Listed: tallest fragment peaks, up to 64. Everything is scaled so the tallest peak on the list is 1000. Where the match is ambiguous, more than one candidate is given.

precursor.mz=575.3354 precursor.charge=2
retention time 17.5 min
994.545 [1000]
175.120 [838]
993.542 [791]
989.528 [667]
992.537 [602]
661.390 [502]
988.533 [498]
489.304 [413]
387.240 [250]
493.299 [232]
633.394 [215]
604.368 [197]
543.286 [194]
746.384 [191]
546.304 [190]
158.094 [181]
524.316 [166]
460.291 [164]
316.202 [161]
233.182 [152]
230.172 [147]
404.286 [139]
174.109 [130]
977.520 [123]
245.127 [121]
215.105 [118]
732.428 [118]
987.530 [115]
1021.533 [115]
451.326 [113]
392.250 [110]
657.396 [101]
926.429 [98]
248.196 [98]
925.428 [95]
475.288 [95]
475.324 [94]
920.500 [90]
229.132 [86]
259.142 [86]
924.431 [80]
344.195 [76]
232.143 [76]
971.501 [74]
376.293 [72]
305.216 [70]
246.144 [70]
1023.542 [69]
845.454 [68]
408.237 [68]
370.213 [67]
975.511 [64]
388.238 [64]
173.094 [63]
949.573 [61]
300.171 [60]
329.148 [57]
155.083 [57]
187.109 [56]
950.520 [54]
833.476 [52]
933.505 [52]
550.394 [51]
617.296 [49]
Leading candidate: (+304.21)-VAEQTAAR 0.99
Calculated monoisotopic mass: 1148.6474 Da; Error: +7.7 ppm; Bond coverage: 6 of 7; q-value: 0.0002; From protein: Exosome complex component 10 (Exosc10, P56960)
Peak identities: y1-17 = 158.094; y1 = 175.120; y2-17 = 229.132; y3-17 = 300.171; whole tag = 305.216; a1 = 376.293; b1 = 404.286; b2 = 475.324; y5 = 546.304; b3 = 604.368; b4 = 732.428; y7 = 746.384; b5 = 833.476

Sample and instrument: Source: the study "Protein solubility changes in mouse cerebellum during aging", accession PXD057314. The sample originates from Mus musculus. Conditions of this sample: run type: fraction series; material: cerebellum; fraction: 42. Proteins were subjected to digestion with trypsin. Fragmentation was carried out by HCD, with Orbitrap Exploris 480 as the instrument.